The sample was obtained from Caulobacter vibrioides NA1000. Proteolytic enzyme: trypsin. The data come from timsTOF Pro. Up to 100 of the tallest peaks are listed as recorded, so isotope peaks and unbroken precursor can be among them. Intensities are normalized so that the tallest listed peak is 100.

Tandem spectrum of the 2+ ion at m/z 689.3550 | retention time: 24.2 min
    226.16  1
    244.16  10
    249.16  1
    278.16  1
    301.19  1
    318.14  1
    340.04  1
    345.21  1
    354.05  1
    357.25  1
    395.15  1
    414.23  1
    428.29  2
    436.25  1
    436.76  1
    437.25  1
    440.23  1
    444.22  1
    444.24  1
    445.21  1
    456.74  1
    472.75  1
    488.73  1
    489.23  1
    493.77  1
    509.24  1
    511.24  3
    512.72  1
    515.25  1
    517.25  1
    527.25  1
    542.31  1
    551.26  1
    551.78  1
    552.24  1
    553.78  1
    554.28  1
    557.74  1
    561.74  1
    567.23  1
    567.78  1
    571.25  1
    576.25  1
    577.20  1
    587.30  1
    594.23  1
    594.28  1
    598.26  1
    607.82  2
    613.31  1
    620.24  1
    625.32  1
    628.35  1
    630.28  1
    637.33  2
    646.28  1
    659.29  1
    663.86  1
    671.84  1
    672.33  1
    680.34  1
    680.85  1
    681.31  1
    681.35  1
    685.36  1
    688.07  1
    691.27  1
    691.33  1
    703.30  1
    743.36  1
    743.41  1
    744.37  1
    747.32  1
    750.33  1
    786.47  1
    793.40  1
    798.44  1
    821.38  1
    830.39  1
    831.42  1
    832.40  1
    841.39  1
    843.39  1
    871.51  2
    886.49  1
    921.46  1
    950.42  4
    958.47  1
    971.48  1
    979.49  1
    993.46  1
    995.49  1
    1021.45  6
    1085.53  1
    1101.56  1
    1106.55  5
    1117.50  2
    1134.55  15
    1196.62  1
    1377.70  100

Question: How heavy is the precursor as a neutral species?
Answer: The m/z less the proton mass (1.00728), all multiplied by 2, is 1376.695 Da.

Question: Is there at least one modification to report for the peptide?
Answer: No.

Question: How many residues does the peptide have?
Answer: Peptide length = 12 residues.

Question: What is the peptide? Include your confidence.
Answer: YLDDSRAEALPK, very strong, 99%

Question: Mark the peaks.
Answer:
244.16 y2
357.25 y3
428.29 y4
871.51 y8
436.25 y8²⁺
493.77 y9²⁺
1101.56 y10
607.82 y11²⁺
750.33 b6
821.38 b7
950.42 b8
1021.45 b9
511.24 b9²⁺
1134.55 b10
567.78 b10²⁺
226.16 y2-H2O
1196.62 y11-H2O
249.16 a2
993.46 a9
1106.55 a10
680.34 prec-H2O²⁺
1377.70 prec
444.22 int(SRAE)

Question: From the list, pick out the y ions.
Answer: y2, y3, y4, y8, y9, y10 and y11.

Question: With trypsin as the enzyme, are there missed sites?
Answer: The number of missed sites is 1: after R6.